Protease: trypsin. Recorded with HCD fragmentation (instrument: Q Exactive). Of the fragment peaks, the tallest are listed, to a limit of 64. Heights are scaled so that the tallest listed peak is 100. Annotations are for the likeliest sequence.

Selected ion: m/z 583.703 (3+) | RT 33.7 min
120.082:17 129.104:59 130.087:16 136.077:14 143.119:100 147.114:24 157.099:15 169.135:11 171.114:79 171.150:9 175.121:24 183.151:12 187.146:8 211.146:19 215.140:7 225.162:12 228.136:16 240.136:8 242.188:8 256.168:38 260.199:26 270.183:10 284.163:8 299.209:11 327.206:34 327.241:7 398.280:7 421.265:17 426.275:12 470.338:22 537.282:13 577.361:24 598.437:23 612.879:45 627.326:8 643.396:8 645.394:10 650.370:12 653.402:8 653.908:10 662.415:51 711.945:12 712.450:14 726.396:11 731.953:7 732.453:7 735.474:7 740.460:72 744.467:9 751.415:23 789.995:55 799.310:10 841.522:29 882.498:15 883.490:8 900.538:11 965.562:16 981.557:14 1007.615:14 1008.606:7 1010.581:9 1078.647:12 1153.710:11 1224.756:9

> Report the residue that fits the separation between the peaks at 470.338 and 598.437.
Spacing 128.099 -> lysine (K), residue mass 128.095.

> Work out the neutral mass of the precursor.
M = (m/z − 1.00728) × 3 = 1748.087 Da.

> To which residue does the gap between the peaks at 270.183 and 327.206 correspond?
The peaks are 57.023 apart, matching glycine (G) with residue mass 57.021.

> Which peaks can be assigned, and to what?
y1 (147.114) | y2 (260.199) | y3^2 (187.146) | y4 (470.338) | y5 (598.437) | y11 (1153.710) | y11^2 (577.361) | y12 (1224.756) | y12^2 (612.879) | y13^2 (662.415) | y14^2 (711.945) | y15^2 (740.460) | y16^2 (789.995) | b2 (171.114) | b3 (270.183) | b4 (327.206) | b5 (426.275) | b8 (653.402) | y1-H2O (129.104) | y1-NH3 (130.087) | y13-NH3^2 (653.908) | y15-NH3^2 (731.953) | a2 (143.119) | a3 (242.188) | a4 (299.209) | a5 (398.280) | int(VG) (157.099) | int(PI-CO) (183.151) | int(PI) (211.146) | int(VAG) (228.136) | int(VVG) (256.168) | y14^2+i (712.450) | y15-NH3^2+i (732.453)

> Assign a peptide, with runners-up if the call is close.
AVVGVVAGGGRIDKPILK
Posterior probability: 99%

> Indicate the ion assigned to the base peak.
Identity of m/z 143.119: a2 - the first 2 residues (AV), charge 1+, minus CO.

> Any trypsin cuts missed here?
Missed cleavages: 1; C-terminal to R11.

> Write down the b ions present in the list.
b2, b3, b4, b5 and b8.

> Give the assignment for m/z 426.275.
m/z: 426.275 | Ion: b5 | Description: the first 5 residues (AVVGV), charge 1+